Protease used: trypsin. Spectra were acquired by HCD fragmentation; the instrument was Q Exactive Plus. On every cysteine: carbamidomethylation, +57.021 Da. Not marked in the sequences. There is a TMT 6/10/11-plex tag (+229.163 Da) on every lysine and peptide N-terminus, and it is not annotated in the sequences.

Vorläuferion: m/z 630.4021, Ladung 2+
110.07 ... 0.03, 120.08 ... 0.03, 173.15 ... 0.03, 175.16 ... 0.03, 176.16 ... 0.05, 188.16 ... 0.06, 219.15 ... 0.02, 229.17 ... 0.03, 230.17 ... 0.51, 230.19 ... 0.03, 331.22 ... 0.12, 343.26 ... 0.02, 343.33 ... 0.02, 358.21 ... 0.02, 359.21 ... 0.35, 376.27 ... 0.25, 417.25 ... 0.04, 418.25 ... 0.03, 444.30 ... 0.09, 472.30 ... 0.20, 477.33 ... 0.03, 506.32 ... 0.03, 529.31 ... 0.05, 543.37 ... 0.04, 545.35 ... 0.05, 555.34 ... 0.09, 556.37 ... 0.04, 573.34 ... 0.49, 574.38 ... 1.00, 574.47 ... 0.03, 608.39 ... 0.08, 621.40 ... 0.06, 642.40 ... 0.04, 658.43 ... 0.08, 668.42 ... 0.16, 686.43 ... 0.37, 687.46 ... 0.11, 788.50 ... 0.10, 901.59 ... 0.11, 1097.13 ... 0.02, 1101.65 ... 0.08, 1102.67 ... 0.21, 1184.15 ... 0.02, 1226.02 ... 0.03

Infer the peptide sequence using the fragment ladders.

From precursor m/z 630.4021 and charge 2+, the neutral mass comes to 1258.790 Da.

Series: y; read from: C-terminus; start: water plus a proton (19.018):
y1 376.27: +357.25 = K(+229.16)
y2 477.33: +101.06 = T
y3 574.38: +97.05 = P
y4 687.46: +113.08 = L/I
y5 788.50: +101.04 = T
y6 901.59: +113.09 = L/I
Beyond the last y ion, up to the whole peptide (MH+): 358.21 = E with the terminal +229.16

Starting from a proton (1.007), the b series reads from the N-terminus:
b1 359.21: +358.20 = E with the terminal +229.16
b2 472.30: +113.09 = L/I
b3 573.34: +101.04 = T
b4 686.43: +113.09 = L/I
Step from the final b ion to the whole peptide (MH+ - H2O): 555.36 = residues not identified by this step

Spectrum assigned to ELTIPTK (calc. 1258.790 Da). The ladders do not distinguish L from I.

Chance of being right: 99%
Matched peaks: cleaved tag = 230.17 | a1 = 331.22 | b1 = 359.21 | y1 = 376.27 | a2 = 444.30 | b2 = 472.30 | y2 = 477.33 | a3 = 545.35 | b3-H2O = 555.34 | y3-H2O = 556.37 | b3 = 573.34 | y3 = 574.38 | precursor-H2O²⁺ = 621.40 | a4 = 658.43 | b4-H2O = 668.42 | b4 = 686.43 | y4 = 687.46 | y5 = 788.50 | y6 = 901.59